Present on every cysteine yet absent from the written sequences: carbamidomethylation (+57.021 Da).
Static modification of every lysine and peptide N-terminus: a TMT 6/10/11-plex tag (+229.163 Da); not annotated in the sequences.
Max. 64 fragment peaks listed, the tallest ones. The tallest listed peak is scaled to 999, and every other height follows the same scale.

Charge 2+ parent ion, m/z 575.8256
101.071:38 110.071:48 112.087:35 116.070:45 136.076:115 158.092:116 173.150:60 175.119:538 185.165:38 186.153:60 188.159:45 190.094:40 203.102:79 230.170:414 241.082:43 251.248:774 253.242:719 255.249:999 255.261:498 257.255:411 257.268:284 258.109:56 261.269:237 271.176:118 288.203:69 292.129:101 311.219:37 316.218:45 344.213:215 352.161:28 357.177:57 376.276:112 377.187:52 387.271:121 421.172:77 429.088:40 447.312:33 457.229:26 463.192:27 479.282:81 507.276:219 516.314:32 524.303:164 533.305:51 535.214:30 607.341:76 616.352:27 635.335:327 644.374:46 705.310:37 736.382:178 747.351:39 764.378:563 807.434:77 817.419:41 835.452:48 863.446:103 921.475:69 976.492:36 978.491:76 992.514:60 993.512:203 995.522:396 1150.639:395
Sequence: NYQEVLR (99%)
Formula: C48[13C]4H84N13[15N]O15
Calculated mass: 1149.6345 Da
Error: +1.9 ppm
Matched intensity: 41%
Observed mass: 1149.637 Da
Matched peaks: 764.378 b4; 175.119 y1; 230.170 cleaved tag; 1150.639 parent; 635.335 b3; 507.276 b2; 344.213 b1; 736.382 a4; 387.271 y3; 271.176 y2-17; 158.092 y1-17; 136.076 Imm-Y; 863.446 b5; 479.282 a2; 421.172 internal-YQE; 807.434 y6; 607.341 a3; 288.203 y2; 357.177 internal-QEV; 835.452 a5; 644.374 y5; 316.218 a1; 747.351 b4-17; 101.071 Imm-Q; 112.087 Imm-R-17; 516.314 y4

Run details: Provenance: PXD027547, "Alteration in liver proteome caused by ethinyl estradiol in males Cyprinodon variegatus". The sample comes from Cyprinodon variegatus. Sample details: run type: fraction series; material: liver; sex: male; TMT mix: 5 ethinyl estradiol 100 ng/L pools and 5 solvent control (DMSO) pools; time: 7 days exposure. The digestion used trypsin. These spectra were measured on LTQ Orbitrap Elite.